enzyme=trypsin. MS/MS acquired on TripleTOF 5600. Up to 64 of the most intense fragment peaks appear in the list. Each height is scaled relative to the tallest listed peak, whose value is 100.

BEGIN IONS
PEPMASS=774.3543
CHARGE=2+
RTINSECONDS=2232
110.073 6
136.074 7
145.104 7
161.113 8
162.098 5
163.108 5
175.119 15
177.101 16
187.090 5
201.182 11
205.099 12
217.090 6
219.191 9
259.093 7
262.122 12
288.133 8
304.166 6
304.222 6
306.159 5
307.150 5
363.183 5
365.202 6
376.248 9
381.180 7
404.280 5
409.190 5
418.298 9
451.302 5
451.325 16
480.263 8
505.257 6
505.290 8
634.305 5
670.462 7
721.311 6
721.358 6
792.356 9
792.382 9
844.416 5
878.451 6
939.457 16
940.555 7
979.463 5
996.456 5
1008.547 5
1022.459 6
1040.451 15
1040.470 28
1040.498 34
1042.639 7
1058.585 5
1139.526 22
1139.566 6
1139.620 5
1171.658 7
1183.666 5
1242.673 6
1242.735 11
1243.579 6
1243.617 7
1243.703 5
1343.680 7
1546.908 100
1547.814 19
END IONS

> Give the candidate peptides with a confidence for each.
* GFGFVTFASEQAMR, probability 99%

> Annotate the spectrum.
y9: 1040.47
a2: 177.10
y8: 939.46
y1: 175.12
b3: 262.12
b2: 205.10
y7: 792.36
y12: 1343.68
y6: 721.31
y10: 1139.57
y9-H2O: 1022.46
GFV internal: 304.17
y4: 505.26
y5: 634.31
b4: 409.19
b2-H2O: 187.09
y2: 306.16